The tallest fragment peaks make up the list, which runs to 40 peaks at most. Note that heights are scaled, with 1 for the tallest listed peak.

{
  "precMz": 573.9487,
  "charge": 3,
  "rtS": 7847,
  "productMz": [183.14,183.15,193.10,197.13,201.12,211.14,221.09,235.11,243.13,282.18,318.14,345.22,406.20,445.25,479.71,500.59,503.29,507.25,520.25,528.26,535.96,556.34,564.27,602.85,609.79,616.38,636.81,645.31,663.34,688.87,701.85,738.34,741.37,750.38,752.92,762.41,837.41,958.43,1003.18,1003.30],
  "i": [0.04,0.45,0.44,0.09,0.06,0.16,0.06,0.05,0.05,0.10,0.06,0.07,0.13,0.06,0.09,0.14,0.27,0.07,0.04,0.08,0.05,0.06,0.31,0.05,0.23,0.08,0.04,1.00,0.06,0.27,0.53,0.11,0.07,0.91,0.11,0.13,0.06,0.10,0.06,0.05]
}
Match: GYPLAYVGDVVGTGSSR and a sodium ion in place of a proton (+21.982 Da), position not fixed by the fragments (confidence 90%)
Protein: Aconitate hydratase B (acn, Q8KEY9)
Organism: Chlorobaculum tepidum
Ion assignments: int(PL-CO) (183.15), a2 (193.10), int(PL) (211.14), b2 (221.09), int(AY) (235.11), int(PLA) (282.18), b3 (318.14), y4 (406.20), int(YPLA) (445.25), y15^3 (500.59), y5 (507.25), y11^2 (528.26), y6 (564.27), y12^2 (609.79), y13^2 (645.31), y7 (663.34), y14^2 (701.85), y15-H2O^2 (741.37), y15^2 (750.38), y8 (762.41), b9 (958.43)

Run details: Sample organism: Chlorobaculum tepidum TLS. The sample: material: whole cell lysate; time: 40 hours post incubation. The proteins underwent trypsin digestion. Acquired with HCD fragmentation.